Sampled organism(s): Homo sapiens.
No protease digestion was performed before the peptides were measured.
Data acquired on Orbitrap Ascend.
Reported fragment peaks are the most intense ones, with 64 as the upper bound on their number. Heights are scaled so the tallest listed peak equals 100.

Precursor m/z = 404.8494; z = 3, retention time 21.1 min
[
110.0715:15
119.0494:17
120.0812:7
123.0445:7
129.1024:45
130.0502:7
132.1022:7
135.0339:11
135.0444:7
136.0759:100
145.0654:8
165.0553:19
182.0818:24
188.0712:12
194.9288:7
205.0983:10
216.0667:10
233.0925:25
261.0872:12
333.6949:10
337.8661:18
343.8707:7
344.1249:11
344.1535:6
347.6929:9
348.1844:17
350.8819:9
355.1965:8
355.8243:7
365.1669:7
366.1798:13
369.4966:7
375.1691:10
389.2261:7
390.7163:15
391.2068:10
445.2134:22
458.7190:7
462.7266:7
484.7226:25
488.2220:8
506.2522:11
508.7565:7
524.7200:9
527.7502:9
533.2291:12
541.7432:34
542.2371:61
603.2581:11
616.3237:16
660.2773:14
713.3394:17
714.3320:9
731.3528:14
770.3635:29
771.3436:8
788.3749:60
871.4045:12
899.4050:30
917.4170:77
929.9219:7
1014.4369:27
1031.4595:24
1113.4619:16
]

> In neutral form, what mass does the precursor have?
The expression (m/z − 1.00728) × 3 evaluates to 1211.526 Da.

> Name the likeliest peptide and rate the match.
KMRAEDGENY 0.99

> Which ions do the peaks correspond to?
136.0759 is imm Y; 182.0818 is y1+; 366.1798 is b6++; 616.3237 is b5+; 713.3394 is b6-H2O+; 714.3320 is b6-NH3+; 731.3528 is b6+; 770.3635 is b7-H2O+; 771.3436 is b7-NH3+; 788.3749 is b7+; 899.4050 is b8-H2O+; 917.4170 is b8+; 1014.4369 is b9-NH3+; 1031.4595 is b9+

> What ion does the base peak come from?
The annotation at m/z 136.0759 is imm Y, which stands for the immonium ion of tyrosine.